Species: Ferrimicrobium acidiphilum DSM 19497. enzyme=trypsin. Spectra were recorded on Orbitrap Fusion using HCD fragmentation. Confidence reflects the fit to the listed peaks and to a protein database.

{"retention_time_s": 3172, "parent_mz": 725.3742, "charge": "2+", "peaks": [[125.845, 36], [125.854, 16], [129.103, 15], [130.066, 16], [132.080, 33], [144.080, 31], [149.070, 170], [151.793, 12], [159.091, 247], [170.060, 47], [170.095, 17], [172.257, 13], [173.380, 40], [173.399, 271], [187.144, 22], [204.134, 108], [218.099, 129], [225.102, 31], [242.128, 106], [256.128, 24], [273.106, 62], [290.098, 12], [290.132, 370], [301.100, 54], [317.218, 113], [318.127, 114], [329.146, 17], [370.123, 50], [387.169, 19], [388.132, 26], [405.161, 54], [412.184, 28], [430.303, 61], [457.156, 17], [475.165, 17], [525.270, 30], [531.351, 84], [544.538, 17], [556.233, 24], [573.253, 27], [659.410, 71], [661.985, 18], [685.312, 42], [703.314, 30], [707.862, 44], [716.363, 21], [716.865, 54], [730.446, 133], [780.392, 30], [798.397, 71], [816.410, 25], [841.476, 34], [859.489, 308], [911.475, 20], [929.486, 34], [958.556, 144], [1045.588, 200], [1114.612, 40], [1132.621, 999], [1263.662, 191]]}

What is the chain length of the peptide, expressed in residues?
13 residues in total.

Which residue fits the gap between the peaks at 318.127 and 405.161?
The gap equals 87.034 and corresponds to serine (S), which has a residue mass of 87.032.

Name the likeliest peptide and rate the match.
WMSSVQ[Deamidated]AQTILGK - confident

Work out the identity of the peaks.
y2 = 204.13; y3 = 317.22; y4 = 430.30; y5 = 531.35; y6 = 659.41; y7 = 730.45; y8 = 859.49; y9 = 958.56; y10 = 1045.59; y11 = 1132.62; y12 = 1263.66; b2 = 318.13; b3 = 405.16; y1-H2O = 129.10; y8-H2O = 841.48; y11-H2O = 1114.61; b5-H2O = 573.25; a2 = 290.13; prec-H2O^2 = 716.36; prec-NH3^2 = 716.87; int. Q[Deamidated]AQ = 329.15; Imm-W = 159.09

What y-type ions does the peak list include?
y2, y3, y4, y5, y6, y7, y8, y9, y10, y11 and y12.

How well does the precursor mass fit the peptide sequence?
The m/z calculates to 725.3740, so the error is +0.3 ppm.

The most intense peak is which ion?
mz=1132.621; ion=y11; description=the last 11 residues (SSVQAQTILGK), charge 1+

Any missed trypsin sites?
None present.